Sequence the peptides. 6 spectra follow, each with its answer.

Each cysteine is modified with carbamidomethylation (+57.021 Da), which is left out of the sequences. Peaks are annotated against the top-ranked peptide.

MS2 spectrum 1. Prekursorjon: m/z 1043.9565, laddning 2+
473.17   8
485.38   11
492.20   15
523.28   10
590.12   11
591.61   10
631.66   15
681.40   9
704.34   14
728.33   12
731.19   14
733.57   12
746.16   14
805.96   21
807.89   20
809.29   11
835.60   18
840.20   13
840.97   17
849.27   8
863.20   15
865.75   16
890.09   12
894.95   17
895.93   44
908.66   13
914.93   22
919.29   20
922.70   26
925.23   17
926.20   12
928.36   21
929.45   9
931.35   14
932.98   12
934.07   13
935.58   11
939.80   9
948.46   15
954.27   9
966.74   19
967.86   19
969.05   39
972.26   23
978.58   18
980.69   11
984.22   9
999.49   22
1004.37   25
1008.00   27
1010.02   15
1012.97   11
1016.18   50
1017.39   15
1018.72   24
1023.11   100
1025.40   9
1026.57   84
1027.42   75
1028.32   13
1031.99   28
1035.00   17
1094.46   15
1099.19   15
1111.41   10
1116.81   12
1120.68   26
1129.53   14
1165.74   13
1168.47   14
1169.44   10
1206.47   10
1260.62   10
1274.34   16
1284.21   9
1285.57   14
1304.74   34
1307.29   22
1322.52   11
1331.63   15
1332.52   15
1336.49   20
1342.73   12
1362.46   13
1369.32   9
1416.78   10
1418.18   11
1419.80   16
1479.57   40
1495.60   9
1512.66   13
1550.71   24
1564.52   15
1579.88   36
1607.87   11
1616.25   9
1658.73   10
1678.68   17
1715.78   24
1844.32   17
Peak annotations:
523.28	y5
728.33	a7
919.29	b8
925.23	y9
926.20	y9 isotope
1035.00	parent-H2O 2+
1168.47	y11
1169.44	y11 isotope
1331.63	y12
1332.52	y12 isotope
1564.52	b14
1579.88	y14
1678.68	y15
Peptide call: GFGFVTFYNESDAEAAM(+15.99)SK - probable
Modified residues: oxidation on M17
Molecular formula: C93H131N21O32S
Mass error: -0.3 ppm
Residues whose order the peaks leave open: G1-F4, T6-F7, N9-E10, S11-E14, A15-K19

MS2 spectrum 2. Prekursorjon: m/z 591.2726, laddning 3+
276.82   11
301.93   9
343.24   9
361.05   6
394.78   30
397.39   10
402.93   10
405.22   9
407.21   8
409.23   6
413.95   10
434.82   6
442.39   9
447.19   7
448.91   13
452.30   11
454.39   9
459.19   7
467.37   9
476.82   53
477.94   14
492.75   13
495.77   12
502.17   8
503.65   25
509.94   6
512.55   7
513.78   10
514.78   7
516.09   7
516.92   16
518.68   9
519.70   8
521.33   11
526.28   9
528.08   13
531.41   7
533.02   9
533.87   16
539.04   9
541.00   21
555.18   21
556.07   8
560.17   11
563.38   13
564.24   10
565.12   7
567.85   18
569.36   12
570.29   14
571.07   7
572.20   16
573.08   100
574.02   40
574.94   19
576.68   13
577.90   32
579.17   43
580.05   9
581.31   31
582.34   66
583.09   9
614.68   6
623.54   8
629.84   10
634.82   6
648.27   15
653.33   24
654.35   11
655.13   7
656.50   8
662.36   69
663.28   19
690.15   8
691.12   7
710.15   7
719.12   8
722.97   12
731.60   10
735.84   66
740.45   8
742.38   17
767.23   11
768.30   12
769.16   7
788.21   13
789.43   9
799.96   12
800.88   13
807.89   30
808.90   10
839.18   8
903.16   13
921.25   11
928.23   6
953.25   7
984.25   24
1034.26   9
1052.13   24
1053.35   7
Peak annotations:
301.93	b3
394.78	y8 2+
448.91	b4
452.30	y9 2+
476.82	y5
477.94	y5 isotope
492.75	b8 2+
516.09	y10 2+
541.00	b9 2+
577.90	b5
648.27	b11 2+
662.36	y12 2+
735.84	y13 2+
788.21	y8
903.16	y9
984.25	b8
Peptide call: GDEFEYKDPVDGSVSK - confident
Modified residues: none
Molecular formula: C77H114N18O30
Mass error: +0.6 ppm
Residues whose order the peaks leave open: G1-E3, V10-D11, G12-K16

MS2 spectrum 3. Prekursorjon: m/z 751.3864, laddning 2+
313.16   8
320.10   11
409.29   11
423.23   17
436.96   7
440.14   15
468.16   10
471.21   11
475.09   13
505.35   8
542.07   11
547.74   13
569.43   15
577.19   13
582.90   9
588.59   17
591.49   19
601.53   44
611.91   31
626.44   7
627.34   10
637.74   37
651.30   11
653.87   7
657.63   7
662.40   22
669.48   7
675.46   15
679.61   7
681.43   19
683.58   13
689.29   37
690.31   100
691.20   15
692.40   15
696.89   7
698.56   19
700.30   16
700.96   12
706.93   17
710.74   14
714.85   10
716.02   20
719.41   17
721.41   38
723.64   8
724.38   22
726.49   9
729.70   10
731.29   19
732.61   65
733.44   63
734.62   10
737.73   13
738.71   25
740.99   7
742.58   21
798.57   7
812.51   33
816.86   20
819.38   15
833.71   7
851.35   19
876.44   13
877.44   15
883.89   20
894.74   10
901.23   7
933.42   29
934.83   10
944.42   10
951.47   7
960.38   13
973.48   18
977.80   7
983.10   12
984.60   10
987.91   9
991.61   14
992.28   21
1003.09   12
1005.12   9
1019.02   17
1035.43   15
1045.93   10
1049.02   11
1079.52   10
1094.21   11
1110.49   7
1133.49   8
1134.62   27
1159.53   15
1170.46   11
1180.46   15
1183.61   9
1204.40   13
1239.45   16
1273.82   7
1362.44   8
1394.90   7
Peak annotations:
423.23	y3
569.43	b6
626.44	b7
690.31	y6
691.20	y6 isotope
742.58	parent-H2O 2+
812.51	b9
819.38	y7
876.44	y8
933.42	y9
1079.52	b12
1133.49	y11
1180.46	b13
Peptide call: GVLVEAGGEPGITM(+15.99)R - probable
Modified residues: oxidation on M14
Molecular formula: C63H108N18O22S
Mass error: -1.6 ppm
Residues whose order the peaks leave open: G1-V4, E5-A6, P10-I12, M14-R15

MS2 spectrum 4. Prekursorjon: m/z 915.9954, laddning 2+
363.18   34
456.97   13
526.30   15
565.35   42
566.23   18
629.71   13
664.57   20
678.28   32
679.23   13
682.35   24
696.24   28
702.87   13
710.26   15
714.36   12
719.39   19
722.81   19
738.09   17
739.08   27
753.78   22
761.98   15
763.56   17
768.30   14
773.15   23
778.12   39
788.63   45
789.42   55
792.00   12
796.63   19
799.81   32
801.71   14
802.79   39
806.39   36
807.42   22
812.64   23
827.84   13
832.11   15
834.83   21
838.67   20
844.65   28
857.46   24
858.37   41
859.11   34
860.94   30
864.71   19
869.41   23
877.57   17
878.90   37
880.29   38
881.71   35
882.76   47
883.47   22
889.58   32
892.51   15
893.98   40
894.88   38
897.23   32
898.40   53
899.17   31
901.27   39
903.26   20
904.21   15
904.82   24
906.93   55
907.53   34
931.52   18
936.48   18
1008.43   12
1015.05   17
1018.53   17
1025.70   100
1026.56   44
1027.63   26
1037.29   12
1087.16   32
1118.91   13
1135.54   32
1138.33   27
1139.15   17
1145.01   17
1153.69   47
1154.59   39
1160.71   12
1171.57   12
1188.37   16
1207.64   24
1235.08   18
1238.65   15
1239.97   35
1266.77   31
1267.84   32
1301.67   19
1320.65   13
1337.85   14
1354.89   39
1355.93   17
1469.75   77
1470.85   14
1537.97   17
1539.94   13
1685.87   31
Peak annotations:
363.18	y3
565.35	y5
566.23	y5 isotope
678.28	y6
679.23	y6 isotope
806.39	y7
807.42	y7 isotope
892.51	b8-H2O
906.93	parent-H2O 2+
1025.70	b9
1026.56	b9 isotope
1135.54	y10
1153.69	b10
1154.59	b10 isotope
1266.77	b11
1301.67	y12-H2O
1537.97	b14-H2O
Peptide call: IRLELATLDQISDSEK - probable
Modified residues: none
Molecular formula: C78H135N21O29
Mass error: +1.5 ppm
Residues whose order the peaks leave open: I1-A6, T7-D9, S12-D13, S14-K16

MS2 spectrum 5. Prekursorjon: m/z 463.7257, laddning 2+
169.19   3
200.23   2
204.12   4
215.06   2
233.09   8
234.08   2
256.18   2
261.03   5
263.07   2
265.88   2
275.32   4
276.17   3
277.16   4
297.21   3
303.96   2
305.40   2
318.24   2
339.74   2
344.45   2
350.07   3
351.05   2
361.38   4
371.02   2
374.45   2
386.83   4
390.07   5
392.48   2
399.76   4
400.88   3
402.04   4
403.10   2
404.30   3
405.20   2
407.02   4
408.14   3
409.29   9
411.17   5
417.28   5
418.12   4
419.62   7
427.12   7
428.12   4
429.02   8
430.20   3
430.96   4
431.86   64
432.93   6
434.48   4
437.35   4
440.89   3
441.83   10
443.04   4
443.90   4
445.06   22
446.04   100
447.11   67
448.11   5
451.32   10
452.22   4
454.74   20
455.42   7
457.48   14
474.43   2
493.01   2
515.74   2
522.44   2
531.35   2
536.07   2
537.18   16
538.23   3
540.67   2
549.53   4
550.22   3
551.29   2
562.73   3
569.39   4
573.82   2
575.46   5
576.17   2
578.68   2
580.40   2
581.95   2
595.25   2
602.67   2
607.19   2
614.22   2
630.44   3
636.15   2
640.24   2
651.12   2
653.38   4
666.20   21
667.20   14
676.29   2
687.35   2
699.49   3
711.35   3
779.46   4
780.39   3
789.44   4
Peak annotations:
204.12	y2
233.09	a2
261.03	b2
454.74	parent-H2O 2+
537.18	y4
538.23	y4 isotope
576.17	b4
666.20	y5
Peptide call: M(+15.99)IEWFGK - probable
Modified residues: oxidation on M1
Molecular formula: C44H63N9O11S
Mass error: +0.1 ppm
Residues whose order the peaks leave open: M1-I2, G6-K7

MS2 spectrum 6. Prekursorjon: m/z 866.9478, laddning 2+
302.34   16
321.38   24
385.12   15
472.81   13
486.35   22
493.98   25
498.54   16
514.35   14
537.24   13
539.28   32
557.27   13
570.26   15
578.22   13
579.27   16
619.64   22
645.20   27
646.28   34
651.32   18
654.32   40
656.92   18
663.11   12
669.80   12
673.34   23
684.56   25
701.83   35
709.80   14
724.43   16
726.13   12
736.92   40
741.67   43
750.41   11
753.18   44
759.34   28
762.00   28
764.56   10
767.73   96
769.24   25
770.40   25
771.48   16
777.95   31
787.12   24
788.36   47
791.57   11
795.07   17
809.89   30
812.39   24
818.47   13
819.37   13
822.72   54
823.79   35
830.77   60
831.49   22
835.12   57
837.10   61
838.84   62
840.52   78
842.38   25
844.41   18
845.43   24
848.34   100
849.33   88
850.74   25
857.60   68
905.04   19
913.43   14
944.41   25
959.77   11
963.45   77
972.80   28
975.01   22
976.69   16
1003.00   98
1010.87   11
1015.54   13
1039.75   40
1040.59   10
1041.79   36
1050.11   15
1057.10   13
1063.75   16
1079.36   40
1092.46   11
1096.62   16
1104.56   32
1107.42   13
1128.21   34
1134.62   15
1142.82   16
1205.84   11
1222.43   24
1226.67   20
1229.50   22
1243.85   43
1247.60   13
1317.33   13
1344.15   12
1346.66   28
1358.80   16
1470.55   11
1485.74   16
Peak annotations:
486.35	b4
539.28	b5-H2O
557.27	b5
770.40	b7
771.48	b7 isotope
857.60	b8
944.41	b9
963.45	y9
1226.67	b12-NH3
1243.85	b12
1247.60	y12
1346.66	y13
Peptide call: SWLVANVSSEVAESVR - confident
Modified residues: none
Molecular formula: C75H121N21O26
Mass error: +1.1 ppm
Residues whose order the peaks leave open: S1-L3, N6-V7, E10-A12, E13-R16

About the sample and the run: Organism(s): Ceratopteris richardii. The proteins were cleaved with trypsin. The spectra were recorded on Orbitrap Fusion. Fragment tolerance: 0.5 m/z.